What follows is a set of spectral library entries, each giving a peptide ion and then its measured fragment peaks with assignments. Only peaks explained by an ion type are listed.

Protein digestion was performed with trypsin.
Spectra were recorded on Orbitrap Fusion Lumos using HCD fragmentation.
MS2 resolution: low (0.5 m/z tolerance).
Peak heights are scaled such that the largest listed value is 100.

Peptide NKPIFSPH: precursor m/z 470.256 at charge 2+
	156.1 16.3 (y1)
	225.1 8.9 (b2-H2O)
	226.1 35.6 (b2-NH3)
	235.1 16.6 (y2-H2O)
	243.2 12.9 (b2)
	253.2 47.8 (y2)
	340.2 14.8 (y3 or b3)
	349.4 19.2 (y6²⁺)
	413.5 8.0 (y7²⁺)
	487.3 20.9 (y4)
	488.3 5.3 (y4 isotope)
	600.4 9.4 (y5 or b5)
	679.4 7.4 (y6-H2O)
	697.4 100.0 (y6)
	698.4 52.5 (y6 isotope)
	766.4 17.6 (b7-H2O)
Conf.: secure

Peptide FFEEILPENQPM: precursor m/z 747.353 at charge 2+
	247.1 100.0 (y2)
	267.1 17.2 (a2)
	277.1 11.5 (b2-H2O)
	295.1 18.3 (b2)
	357.2 9.4 (y3-H2O)
	358.2 27.3 (y3-NH3)
	375.2 14.9 (y3)
	406.2 20.6 (b3-H2O)
	424.2 20.6 (b3)
	525.3 10.8 (a4)
	553.3 28.7 (b4)
	554.3 12.4 (b4 isotope)
	638.4 11.7 (a5)
	666.4 29.6 (b5)
	667.3 10.8 (b5 isotope)
	698.3 14.0 (y6-NH3)
	715.3 58.6 (y6)
	716.4 15.6 (y6 isotope)
	779.5 12.2 (b6)
Conf.: secure